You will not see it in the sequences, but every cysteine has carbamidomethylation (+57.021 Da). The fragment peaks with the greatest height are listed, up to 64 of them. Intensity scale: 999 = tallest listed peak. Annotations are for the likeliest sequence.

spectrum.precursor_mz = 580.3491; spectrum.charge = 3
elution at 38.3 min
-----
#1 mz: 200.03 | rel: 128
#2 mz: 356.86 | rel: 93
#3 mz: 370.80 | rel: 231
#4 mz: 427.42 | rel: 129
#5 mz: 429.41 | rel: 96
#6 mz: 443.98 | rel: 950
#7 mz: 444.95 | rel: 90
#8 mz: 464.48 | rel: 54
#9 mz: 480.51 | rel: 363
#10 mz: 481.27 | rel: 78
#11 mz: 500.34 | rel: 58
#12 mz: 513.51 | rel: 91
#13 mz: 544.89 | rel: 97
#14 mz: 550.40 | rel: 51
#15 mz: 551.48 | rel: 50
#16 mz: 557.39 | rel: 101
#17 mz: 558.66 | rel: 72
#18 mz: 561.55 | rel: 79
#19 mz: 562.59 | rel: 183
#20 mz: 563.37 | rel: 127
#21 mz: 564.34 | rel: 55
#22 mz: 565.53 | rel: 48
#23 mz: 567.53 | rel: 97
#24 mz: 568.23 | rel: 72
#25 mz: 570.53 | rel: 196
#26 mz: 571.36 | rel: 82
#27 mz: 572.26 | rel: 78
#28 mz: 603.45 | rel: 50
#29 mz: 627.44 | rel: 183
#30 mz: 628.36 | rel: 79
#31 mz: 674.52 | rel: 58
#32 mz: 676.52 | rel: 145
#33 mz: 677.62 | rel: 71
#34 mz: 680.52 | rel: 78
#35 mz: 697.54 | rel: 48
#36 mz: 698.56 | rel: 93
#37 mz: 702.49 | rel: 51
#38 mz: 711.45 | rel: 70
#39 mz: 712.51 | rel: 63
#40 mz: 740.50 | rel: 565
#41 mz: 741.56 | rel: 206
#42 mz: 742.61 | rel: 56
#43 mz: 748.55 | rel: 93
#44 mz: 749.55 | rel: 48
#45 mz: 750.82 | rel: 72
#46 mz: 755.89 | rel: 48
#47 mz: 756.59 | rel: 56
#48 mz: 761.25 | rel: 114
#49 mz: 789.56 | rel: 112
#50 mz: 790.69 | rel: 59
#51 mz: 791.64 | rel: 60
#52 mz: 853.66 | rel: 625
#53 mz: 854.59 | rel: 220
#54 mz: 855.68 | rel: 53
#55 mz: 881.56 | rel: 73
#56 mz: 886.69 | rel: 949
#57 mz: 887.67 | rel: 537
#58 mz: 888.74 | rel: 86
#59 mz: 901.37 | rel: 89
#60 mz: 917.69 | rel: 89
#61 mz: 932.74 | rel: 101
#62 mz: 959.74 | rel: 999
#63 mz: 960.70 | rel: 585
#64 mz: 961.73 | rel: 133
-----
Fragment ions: b_6^2 at 370.80; b_7^2 at 427.42; y_7^2 at 443.98; y_8^2 at 500.34; y_4 at 513.51; b_5 at 627.44; b_5 M+1 at 628.36; y_5 at 676.52; y_5 M+1 at 677.62; b_6 at 740.50; b_6 M+1 at 741.56; b_12^2 at 748.55; y_6 at 789.56; y_6 M+1 at 790.69; b_7 at 853.66; b_7 M+1 at 854.59; y_7 at 886.69; y_7 M+1 at 887.67
Call: RLDQNLIPIYIRPK
Est. probability: 0.99
Modifications: none
Formula: C80H135N23O20
Bond coverage: 7 of 13
Protein: DNA topoisomerase 4 subunit A (parC, A0AAE2EHM5)
Location: 713-726
Precursor neutral mass: 1738.025 Da

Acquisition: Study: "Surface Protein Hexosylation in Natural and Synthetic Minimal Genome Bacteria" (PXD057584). The study covers Mycoplasmoides genitalium G37 and Mycoplasma mycoides subsp. capri str. GM12. Sample conditions: strain: JCVI-Syn3A; material: membrane-enriched cell fraction; genotype: synthetic minimal genome; medium: SP4 medium with 3 mg/mL maltose; time: stationary phase; extract: trypsin/Lys-C digest, C18 cleanup. Proteins were subjected to digestion with trypsin. Which instrument? LTQ Orbitrap Velos Pro. MS2 resolution: low (0.5 m/z tolerance).